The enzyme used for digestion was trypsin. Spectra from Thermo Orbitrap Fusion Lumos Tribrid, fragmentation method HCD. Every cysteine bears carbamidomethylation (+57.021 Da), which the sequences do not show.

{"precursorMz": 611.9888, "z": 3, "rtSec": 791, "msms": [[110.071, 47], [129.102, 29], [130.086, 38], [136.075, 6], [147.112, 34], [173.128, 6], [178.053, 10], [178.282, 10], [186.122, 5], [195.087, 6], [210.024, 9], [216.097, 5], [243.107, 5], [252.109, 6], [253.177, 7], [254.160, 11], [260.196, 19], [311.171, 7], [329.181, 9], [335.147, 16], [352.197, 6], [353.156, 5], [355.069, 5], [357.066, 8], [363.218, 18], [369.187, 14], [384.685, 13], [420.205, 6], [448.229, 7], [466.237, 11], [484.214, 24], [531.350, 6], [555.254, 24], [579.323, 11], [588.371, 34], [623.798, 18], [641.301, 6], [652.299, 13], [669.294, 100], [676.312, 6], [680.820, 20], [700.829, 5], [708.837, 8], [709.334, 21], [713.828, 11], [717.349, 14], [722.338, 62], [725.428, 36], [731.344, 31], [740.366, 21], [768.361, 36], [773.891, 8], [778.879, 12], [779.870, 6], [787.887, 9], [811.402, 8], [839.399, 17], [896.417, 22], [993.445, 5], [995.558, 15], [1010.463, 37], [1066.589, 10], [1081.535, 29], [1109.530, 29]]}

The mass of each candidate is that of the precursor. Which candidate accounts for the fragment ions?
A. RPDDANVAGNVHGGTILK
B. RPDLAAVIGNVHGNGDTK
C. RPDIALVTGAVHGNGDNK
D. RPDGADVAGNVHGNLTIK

A. Matched b and y fragment ions: 25 for A, 4 for B, 3 for C and 11 for D.

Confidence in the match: 99%
Ion assignments:
669.294	b6
722.338	b15-H2O 2+
110.071	Imm-H
130.086	y1-NH3
1010.463	b10
768.361	b7
725.428	y7
147.112	y1
588.371	y6
731.344	b15 2+
129.102	y1-H2O
1109.530	b11
1081.535	a11
555.254	b5
484.214	b4
896.417	b9
740.366	a7
680.820	b14 2+
260.196	y2
363.218	y7 2+
623.798	b12 2+
839.399	b8
335.147	b6 2+
995.558	y10
369.187	b3
384.685	b7 2+
778.879	b16-H2O 2+
254.160	b2
1066.589	y11
329.181	GGTI internal
787.887	b16 2+
811.402	a8
420.205	b8 2+
531.350	y5
641.301	a6
252.109	HGG internal
195.087	HG internal
243.107	AGN internal
993.445	b10-NH3
353.156	HGGT internal
216.097	GGT internal